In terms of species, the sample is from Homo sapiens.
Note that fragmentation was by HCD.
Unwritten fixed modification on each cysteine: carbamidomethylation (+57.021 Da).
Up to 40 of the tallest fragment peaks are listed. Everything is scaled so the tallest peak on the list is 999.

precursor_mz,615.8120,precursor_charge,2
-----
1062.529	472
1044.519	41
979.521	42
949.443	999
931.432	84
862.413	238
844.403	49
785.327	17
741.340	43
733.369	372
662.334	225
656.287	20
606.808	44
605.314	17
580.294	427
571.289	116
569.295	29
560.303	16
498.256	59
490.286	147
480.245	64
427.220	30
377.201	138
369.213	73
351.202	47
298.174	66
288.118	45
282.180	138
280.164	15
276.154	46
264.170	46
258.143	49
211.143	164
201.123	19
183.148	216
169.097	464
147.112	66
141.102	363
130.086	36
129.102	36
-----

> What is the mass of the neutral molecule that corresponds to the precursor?
1229.609 Da; that is (m/z − 1.00728) times 2.

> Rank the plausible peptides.
APLSEAGDLTEK (secure)

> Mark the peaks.
| m/z | ion |
|---|---|
| 129.102 | y1-H2O |
| 130.086 | y1-NH3 |
| 141.102 | a2 |
| 147.112 | y1 |
| 169.097 | b2 |
| 183.148 | PL-CO internal |
| 201.123 | LS internal |
| 211.143 | PL internal |
| 258.143 | y2-H2O |
| 264.170 | b3-H2O |
| 276.154 | y2 |
| 280.164 | PLS-H2O internal |
| 282.180 | b3 |
| 288.118 | SEA internal |
| 298.174 | PLS internal |
| 351.202 | b4-H2O |
| 369.213 | b4 |
| 377.201 | y3 |
| 427.220 | PLSE internal |
| 480.245 | b5-H2O |
| 490.286 | y4 |
| 498.256 | b5 |
| 569.295 | b6 |
| 571.289 | y11-H2O^2+ |
| 580.294 | y11^2+ |
| 605.314 | y5 |
| 606.808 | precursor-H2O^2+ |
| 662.334 | y6 |
| 733.369 | y7 |
| 741.340 | b8 |
| 844.403 | y8-H2O |
| 862.413 | y8 |
| 931.432 | y9-H2O |
| 949.443 | y9 |
| 1044.519 | y10-H2O |
| 1062.529 | y10 |

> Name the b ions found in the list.
b2, b3, b4, b5, b6 and b8.

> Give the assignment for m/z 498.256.
Peak m/z 498.256 -> b5: the first 5 residues (APLSE), charge 1+.

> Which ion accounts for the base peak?
m/z 949.443 is labelled y9, which refers to the last 9 residues (SEAGDLTEK), charge 1+.

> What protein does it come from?
Beta-galactosidase (GLB1, P16278), residues 335 to 346.